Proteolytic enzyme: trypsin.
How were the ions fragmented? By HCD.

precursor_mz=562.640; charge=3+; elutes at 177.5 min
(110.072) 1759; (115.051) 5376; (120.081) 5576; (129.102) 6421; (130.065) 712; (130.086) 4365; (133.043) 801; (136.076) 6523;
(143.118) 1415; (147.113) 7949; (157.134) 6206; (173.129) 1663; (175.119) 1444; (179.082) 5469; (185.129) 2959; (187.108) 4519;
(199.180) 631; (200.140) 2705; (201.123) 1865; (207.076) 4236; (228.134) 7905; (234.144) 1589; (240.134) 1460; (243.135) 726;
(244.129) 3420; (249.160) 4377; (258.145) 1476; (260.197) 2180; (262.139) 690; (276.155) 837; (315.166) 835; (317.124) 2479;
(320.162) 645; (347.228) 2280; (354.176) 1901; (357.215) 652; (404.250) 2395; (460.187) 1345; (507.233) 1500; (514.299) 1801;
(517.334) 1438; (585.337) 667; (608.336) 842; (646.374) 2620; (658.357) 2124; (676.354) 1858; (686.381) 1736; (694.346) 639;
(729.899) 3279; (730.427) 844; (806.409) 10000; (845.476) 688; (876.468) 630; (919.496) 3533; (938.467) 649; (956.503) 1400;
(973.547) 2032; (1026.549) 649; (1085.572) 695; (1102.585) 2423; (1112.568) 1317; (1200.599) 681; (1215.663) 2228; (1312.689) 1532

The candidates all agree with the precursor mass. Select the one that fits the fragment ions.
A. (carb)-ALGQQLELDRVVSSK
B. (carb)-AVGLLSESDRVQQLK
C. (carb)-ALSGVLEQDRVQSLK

C = (carb)-ALSGVLEQDRVQSLK. Totals of matched b and y ions: 5 for A, 5 for B and 14 for C.

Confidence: probable
Fragment annotation:
115.051: b1
129.102: y1-H2O
130.086: y1-NH3
147.113: y1
200.140: a2
228.134: b2
240.134: LSG-H2O internal
244.129: SGV internal
258.145: LSG internal
260.197: y2
315.166: b3
347.228: y3
354.176: b4-H2O
357.215: y6-NH3++
608.336: y10++
686.381: y12++
729.899: y13++
845.476: y7
973.547: y8
1102.585: y9
1112.568: b10
1215.663: y10